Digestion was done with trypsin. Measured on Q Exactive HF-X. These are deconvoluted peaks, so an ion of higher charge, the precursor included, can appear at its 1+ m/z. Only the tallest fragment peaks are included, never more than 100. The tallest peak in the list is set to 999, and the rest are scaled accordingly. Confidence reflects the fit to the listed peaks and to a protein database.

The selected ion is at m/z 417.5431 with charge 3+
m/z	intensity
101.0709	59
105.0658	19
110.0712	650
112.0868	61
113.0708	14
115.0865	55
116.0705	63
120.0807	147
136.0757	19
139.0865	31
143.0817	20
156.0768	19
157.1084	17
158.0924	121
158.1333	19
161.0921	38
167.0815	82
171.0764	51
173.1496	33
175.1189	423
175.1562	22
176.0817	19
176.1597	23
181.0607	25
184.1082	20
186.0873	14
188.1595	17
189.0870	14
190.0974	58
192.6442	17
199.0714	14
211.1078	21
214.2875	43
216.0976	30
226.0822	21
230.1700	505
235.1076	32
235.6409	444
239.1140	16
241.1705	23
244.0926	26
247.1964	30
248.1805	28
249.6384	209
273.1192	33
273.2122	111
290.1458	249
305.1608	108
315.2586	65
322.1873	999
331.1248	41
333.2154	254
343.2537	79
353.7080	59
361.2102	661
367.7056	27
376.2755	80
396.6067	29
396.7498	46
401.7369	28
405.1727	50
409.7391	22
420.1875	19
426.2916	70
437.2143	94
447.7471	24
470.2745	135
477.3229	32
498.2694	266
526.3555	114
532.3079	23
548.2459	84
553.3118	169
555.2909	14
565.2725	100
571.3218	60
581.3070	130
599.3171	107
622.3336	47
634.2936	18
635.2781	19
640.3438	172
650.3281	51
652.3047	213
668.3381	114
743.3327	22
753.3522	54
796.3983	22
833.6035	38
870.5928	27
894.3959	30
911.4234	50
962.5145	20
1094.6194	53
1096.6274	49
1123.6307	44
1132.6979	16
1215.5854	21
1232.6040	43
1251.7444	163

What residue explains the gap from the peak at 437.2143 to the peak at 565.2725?
The residue mass of glutamine (Q) is 128.0586, which matches the gap of 128.0582.

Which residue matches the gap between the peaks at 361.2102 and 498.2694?
Between the peaks lies a gap of 137.0592, matching histidine (H), for which the residue mass is 137.0589.

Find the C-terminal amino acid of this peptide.
Residue: arginine (R).

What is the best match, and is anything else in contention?
[TMT6plex]-MHTSQDFR (0.99)

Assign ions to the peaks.
322.1873 [y2]; 361.2102 [b1]; 110.0712 [immonium H]; 230.1700 [whole tag]; 175.1189 [y1]; 498.2694 [b2]; 333.2154 [a1]; 652.3047 [y5]; 249.6384 [b2²⁺]; 120.0807 [immonium F]; 470.2745 [a2]; 581.3070 [b3-H2O]; 158.0924 [y1-NH3]; 668.3381 [b4-H2O]; 305.1608 [y2-NH3]; 599.3171 [b3]; 565.2725 [y4]; 437.2143 [y3]; 548.2459 [y4-NH3]; 112.0868 [immonium R-NH3]; 571.3218 [a3]; 101.0709 [immonium Q]; 753.3522 [y6]; 171.0764 [int TS-H2O]; 911.4234 [b6-H2O]; 331.1248 [int SQD]; 161.0921 [int TS-CO]; 216.0976 [int SQ]; 244.0926 [int QD]; 796.3983 [b5-H2O]; 420.1875 [y3-NH3]; 635.2781 [y5-NH3]; 634.2936 [y5-H2O]; 157.1084 [y1-H2O]; 239.1140 [int HT]; 189.0870 [int TS]

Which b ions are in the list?
b1, b2 and b3.

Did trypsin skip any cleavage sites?
None.

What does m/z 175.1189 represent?
That's y1 at m/z 175.1189, in other words the last residue (R), charge 1+.